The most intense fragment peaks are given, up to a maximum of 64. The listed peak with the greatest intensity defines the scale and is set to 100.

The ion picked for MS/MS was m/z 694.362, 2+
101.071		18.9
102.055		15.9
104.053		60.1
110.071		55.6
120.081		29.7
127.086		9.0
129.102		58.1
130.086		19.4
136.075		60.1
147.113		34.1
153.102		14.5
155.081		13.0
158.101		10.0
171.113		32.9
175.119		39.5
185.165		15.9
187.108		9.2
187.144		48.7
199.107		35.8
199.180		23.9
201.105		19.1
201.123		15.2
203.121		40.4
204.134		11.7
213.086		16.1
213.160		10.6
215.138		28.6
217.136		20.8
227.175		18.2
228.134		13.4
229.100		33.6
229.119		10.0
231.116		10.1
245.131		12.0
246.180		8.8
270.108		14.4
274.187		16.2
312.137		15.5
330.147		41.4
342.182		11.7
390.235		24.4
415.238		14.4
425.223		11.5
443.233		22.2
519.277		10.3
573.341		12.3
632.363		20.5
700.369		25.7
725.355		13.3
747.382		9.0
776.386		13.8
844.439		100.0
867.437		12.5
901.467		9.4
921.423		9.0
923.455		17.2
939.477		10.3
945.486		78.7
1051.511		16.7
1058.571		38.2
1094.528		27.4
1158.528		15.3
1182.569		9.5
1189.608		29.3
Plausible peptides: {"TPMITPDLESGVK": "almost certain"}
Calculated monoisotopic mass: 1386.7065 Da; Protein: Plexin-A4 (Plxna4, Q80UG2); Residues: 1637-1649; Precursor neutral mass: 1386.709 Da; Order not shown by the fragments: T1-P2, S10-G11
What each peak is:
  147.11 y1
  246.18 y2
  390.24 y4
  519.28 y5
  632.36 y6
  747.38 y7
  844.44 y8
  945.49 y9
  1058.57 y10
  1189.61 y11
  199.11 b2
  330.15 b3
  443.23 b4
  129.10 y1-H2O
  130.09 y1-NH3
  312.14 b3-H2O
  425.22 b4-H2O
  171.11 a2
  415.24 a4
  342.18 int PMI
  102.06 imm(E)
  104.05 imm(M)

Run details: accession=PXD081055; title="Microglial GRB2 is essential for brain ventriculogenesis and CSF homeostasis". This sample is of Mus musculus origin. Enzyme used for proteolysis: trypsin. How were the spectra acquired? On Q Exactive Plus, using HCD.